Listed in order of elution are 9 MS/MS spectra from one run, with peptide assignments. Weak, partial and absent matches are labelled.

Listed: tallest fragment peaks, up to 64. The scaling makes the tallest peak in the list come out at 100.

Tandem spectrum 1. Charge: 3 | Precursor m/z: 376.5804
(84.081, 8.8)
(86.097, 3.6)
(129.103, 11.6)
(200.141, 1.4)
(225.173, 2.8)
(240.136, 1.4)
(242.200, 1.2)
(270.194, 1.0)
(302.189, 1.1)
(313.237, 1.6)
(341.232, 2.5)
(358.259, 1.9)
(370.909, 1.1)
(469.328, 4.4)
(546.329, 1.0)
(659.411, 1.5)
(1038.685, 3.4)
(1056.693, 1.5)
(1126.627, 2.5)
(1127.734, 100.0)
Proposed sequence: RIAKLEKAKA (confidence 50%) / LRAKLQSLKA (confidence 35%)
Another sequence also explains some of the peaks.
Peak identities for the leading candidate:
ion	m/z
immonium K-NH3	84.081
immonium L/I	86.097
y2-H2O+	200.141
a2+	242.200
b2+	270.194
a3+	313.237
b3+	341.232
p-NH3+++	370.909
b4+	469.328
y5+	546.329
y6+	659.411
b9+	1038.685
p+	1127.734

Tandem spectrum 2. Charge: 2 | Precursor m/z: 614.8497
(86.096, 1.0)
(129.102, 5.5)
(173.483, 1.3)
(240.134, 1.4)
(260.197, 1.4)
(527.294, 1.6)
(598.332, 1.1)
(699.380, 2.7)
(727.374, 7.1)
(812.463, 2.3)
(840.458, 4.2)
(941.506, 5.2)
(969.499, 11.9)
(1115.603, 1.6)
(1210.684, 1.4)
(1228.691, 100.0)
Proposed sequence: RLQEAELEKL (confidence 99%)
Explained intensity: 93%; Bond coverage: 5 of 9
Peak identities:
ion	m/z
immonium L/I	86.096
y2+	260.197
b4+	527.294
b5+	598.332
a6+	699.380
b6+	727.374
a7+	812.463
b7+	840.458
a8+	941.506
b8+	969.499
p+	1228.691

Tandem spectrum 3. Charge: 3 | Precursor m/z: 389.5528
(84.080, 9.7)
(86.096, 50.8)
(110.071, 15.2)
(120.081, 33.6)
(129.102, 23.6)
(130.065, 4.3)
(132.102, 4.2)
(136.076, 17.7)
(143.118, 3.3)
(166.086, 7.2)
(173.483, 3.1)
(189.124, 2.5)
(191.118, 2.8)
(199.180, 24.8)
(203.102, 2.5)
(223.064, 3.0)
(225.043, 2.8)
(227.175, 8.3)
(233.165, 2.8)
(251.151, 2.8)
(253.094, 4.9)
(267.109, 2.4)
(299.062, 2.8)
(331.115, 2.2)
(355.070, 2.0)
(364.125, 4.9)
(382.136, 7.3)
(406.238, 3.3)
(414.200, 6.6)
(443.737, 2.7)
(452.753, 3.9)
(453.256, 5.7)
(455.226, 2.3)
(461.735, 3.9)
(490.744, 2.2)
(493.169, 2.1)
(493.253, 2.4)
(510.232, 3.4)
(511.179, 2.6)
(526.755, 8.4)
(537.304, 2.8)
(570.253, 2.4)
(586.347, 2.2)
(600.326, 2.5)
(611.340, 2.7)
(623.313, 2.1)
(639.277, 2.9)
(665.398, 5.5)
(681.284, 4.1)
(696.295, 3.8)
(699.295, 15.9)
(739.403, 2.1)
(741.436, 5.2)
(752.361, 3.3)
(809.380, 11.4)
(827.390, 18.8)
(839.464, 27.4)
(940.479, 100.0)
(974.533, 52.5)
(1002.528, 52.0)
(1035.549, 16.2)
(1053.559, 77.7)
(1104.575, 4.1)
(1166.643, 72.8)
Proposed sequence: LLLKEDHEGL (confidence 99%)
Explained intensity: 60%; Bond coverage: 8 of 9; Protein's organism: Homo sapiens
Peak identities:
ion	m/z
immonium K-NH3	84.080
immonium L/I	86.096
immonium H	110.071
y1+	132.102
y2+	189.124
a2+	199.180
b2+	227.175
int(DH)	253.094
int(HE)	267.109
int(EDH-H2O)	364.125
int(EDH)	382.136
y7++	414.200
y4+	455.226
y8-H2O++	461.735
int(KEDH)	510.232
int(EDHE)	511.179
y5+	570.253
y6-H2O+	681.284
y6+	699.295
y7-H2O+	809.380
y7+	827.390
y8+	940.479
b9+	1035.549
y9+	1053.559
p+	1166.643

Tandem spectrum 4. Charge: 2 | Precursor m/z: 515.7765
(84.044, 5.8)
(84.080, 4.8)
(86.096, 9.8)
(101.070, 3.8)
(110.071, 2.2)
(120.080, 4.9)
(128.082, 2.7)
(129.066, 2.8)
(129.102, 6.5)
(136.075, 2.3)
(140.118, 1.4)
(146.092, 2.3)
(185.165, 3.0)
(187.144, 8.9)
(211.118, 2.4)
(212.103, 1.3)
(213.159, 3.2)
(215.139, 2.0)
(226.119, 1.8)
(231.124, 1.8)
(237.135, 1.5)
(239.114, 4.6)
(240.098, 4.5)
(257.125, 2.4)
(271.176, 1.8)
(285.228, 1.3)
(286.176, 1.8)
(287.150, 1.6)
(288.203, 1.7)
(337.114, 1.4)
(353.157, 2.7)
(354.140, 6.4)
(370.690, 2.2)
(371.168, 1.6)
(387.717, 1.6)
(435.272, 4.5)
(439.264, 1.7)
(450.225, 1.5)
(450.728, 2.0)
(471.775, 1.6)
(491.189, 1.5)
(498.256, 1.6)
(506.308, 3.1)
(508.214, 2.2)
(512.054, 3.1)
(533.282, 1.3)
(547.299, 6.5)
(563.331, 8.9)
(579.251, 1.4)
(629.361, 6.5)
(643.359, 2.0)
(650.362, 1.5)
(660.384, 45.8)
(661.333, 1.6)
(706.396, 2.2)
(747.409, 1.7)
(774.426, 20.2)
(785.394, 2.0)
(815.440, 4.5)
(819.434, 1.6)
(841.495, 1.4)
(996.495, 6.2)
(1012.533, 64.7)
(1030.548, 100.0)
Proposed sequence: QQNPGAFRL (confidence 99%)
Explained intensity: 59%; Bond coverage: 7 of 8
Peak identities:
ion	m/z
immonium Q-NH3	84.044
immonium L/I	86.096
a1+	101.070
immonium F	120.080
int(PGA)	226.119
b2-H2O+	239.114
b2-NH3+	240.098
b2+	257.125
y2-NH3+	271.176
y2+	288.203
b3-H2O+	353.157
b3-NH3+	354.140
b3+	371.168
y7++	387.717
y3+	435.272
b8++	450.225
y4+	506.308
b5-NH3+	508.214
y5+	563.331
b6-NH3+	579.251
y6-NH3+	643.359
y6+	660.384
y7+	774.426
p+	1030.548

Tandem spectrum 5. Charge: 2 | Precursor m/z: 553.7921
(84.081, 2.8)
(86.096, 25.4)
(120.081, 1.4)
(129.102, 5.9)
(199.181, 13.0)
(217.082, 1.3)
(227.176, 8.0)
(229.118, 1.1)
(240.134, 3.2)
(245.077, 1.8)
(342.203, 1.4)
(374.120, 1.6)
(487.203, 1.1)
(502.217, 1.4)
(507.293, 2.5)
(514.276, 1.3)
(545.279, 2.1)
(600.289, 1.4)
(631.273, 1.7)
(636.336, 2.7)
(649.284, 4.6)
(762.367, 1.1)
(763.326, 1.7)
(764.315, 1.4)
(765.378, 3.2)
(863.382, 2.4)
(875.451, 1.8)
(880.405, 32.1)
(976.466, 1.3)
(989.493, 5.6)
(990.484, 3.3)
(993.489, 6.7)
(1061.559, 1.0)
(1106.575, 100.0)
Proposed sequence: ILDEEKFNV (confidence 99%)
Explained intensity: 90%; Bond coverage: 7 of 8; Protein's organism: Homo sapiens
Peak identities:
ion	m/z
immonium K-NH3	84.081
immonium L/I	86.096
immonium F	120.081
a2+	199.181
int(DE-CO)	217.082
b2+	227.176
int(LD)	229.118
int(DE)	245.077
b3+	342.203
int(DEE)	374.120
int(LDEE)	487.203
int(DEEK)	502.217
y4+	507.293
p-NH3++	545.279
b5+	600.289
y5+	636.336
y6+	765.378
y7-NH3+	863.382
b7+	875.451
y7+	880.405
y8-NH3+	976.466
b8+	989.493
y8+	993.489
p+	1106.575

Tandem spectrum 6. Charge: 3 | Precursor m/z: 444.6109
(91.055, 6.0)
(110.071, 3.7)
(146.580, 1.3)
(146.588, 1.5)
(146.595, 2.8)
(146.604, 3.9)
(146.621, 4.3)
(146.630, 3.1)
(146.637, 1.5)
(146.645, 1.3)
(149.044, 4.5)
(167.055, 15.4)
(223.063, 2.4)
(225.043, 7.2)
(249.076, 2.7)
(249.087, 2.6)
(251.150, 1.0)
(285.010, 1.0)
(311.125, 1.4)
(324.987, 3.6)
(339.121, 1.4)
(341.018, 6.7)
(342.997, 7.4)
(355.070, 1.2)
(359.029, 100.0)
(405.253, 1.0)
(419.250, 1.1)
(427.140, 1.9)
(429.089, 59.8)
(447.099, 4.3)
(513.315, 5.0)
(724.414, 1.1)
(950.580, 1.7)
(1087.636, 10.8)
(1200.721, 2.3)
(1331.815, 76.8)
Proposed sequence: RLKDPNIIHLL (confidence 90%)
Explained intensity: 29%; Bond coverage: 6 of 10; Protein's organism: Homo sapiens
Peak identities:
ion	m/z
immonium H	110.071
b7++	419.250
b4+	513.315
b6+	724.414
b8+	950.580
b9+	1087.636
b10+	1200.721
p+	1331.815

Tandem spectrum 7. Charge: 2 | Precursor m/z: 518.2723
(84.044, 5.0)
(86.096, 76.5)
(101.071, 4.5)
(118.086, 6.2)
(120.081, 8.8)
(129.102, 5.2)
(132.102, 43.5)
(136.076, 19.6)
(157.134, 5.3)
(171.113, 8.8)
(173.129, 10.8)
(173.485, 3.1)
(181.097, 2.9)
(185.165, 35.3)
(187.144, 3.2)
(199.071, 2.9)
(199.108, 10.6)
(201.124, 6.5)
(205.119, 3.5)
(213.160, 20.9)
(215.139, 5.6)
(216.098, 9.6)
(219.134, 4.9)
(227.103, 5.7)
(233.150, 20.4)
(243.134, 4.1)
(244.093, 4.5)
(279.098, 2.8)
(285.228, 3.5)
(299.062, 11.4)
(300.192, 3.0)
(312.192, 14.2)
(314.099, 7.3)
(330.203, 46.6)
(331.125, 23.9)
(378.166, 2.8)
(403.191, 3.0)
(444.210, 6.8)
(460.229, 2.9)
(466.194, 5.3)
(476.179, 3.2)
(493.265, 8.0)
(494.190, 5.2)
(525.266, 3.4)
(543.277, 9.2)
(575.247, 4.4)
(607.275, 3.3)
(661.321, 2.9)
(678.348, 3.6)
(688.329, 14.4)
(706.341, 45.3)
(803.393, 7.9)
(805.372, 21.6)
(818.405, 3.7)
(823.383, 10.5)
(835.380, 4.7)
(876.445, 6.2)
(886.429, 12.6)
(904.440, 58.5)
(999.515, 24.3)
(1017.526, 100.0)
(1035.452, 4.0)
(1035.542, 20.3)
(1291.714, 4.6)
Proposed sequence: VLSQDYPTL (confidence 99%)
Explained intensity: 71%; Bond coverage: 6 of 8; Protein's organism: Homo sapiens
Peak identities:
ion	m/z
immonium Q-NH3	84.044
immonium L/I	86.096
immonium Q	101.071
y1+	132.102
immonium Y	136.076
int(PT-CO)	171.113
int(LS-CO)	173.129
int(PT-H2O)	181.097
a2+	185.165
int(PT)	199.108
int(LS)	201.124
b2+	213.160
y2-H2O+	215.139
int(SQ)	216.098
y2+	233.150
int(QD)	244.093
int(DY)	279.098
b3+	300.192
y3-H2O+	312.192
y3+	330.203
int(SQD)	331.125
int(LSQD)	444.210
y4+	493.265
int(SQDY)	494.190
b5-H2O+	525.266
b5+	543.277
a6+	678.348
b6-H2O+	688.329
b6+	706.341
b7+	803.393
y7-H2O+	805.372
y7+	823.383
a8+	876.445
b8-H2O+	886.429
b8+	904.440
p+	1035.542

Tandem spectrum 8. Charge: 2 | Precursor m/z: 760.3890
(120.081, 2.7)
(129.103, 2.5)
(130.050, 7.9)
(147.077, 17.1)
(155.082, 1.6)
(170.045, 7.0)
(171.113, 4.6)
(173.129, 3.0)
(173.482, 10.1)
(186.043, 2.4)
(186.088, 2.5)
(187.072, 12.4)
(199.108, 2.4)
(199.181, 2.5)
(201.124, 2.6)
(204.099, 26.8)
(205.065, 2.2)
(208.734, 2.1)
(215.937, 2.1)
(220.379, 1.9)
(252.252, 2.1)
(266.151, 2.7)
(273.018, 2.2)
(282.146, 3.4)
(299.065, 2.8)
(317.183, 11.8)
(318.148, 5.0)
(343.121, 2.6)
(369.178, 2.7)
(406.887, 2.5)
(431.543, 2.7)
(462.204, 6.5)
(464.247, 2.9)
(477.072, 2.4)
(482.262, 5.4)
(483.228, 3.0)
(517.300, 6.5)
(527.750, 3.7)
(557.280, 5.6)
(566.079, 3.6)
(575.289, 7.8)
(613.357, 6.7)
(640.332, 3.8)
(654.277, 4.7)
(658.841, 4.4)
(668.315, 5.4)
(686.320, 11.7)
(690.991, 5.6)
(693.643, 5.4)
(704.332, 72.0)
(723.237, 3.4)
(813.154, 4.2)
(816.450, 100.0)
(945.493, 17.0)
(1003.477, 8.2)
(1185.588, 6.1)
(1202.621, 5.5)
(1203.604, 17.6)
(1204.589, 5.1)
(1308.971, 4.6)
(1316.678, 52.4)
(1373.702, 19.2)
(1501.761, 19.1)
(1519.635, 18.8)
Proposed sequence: GLM(ox)GSLEPTTSLLGQ (confidence 99%)
Explained intensity: 73%; Bond coverage: 9 of 14; Protein's organism: Homo sapiens
Peak identities:
ion	m/z
y1-NH3+	130.050
y1+	147.077
b2+	171.113
int(SL-CO)	173.129
y2-H2O+	186.088
y2-NH3+	187.072
int(PT)	199.108
int(SL)	201.124
y2+	204.099
int(M(ox)G)	205.065
y3+	317.183
b3+	318.148
b5+	462.204
y5+	517.300
b6-H2O+	557.280
b6+	575.289
int(PTTSLL)	613.357
b7-CH4SO+	640.332
b7-H2O+	686.320
b7+	704.332
y8+	816.450
y9+	945.493
b10+	1003.477
b12-H2O+	1185.588
y12+	1202.621
b12+	1203.604
b13+	1316.678
b14+	1373.702

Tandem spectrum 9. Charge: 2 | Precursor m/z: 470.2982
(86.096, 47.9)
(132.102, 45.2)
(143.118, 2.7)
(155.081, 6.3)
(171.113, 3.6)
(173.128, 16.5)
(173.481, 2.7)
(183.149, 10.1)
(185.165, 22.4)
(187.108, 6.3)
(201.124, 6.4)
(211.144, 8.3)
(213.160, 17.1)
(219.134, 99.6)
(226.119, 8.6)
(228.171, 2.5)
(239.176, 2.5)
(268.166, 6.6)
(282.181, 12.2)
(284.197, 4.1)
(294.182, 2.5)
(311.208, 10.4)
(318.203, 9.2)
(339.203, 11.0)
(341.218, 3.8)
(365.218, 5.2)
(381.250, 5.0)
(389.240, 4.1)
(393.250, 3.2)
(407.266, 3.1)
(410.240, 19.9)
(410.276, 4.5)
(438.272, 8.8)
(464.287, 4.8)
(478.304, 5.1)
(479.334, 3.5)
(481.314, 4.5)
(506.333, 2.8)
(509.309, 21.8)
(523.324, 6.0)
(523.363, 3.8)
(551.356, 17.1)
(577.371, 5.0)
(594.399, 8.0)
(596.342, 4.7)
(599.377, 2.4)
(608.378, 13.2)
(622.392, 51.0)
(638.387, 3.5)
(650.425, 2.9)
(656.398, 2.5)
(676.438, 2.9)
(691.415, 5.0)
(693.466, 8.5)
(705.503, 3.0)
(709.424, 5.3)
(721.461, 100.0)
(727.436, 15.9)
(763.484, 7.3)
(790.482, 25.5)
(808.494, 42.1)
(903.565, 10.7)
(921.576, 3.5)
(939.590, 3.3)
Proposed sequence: VLAGPLAVSL (confidence 99%)
Explained intensity: 79%; Bond coverage: 8 of 9; Protein's organism: Homo sapiens
Peak identities:
ion	m/z
immonium L/I	86.096
y1+	132.102
int(AV-CO)	143.118
int(GP)	155.081
int(AV)	171.113
int(PL-CO)	183.149
a2+	185.165
int(VS)	187.108
y2-H2O+	201.124
int(PL)	211.144
b2+	213.160
y2+	219.134
int(AGP)	226.119
int(GPL)	268.166
int(PLA)	282.181
b3+	284.197
y3+	318.203
int(LAGP)	339.203
b4+	341.218
int(PLAV)	381.250
y4+	389.240
a5+	410.276
b5+	438.272
a6+	523.363
b6+	551.356
a7+	594.399
y6+	599.377
b7+	622.392
y7-H2O+	638.387
y7+	656.398
a8+	693.466
y8-H2O+	709.424
b8+	721.461
y8+	727.436
b9-H2O+	790.482
b9+	808.494
p+	939.590

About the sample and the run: The sample was prepared from Homo sapiens. Recorded for this sample: run type: fraction series; strain: SK-N-MC expressing HLA-A*02:01; material: cells; health: Ewing sarcoma; treatment: untreated; extract: HLA class I peptides (bb7.2 immunoprecipitation); fraction: 10. Measurement was carried out with no protease digestion. Tandem mass spectra were obtained on Orbitrap Fusion.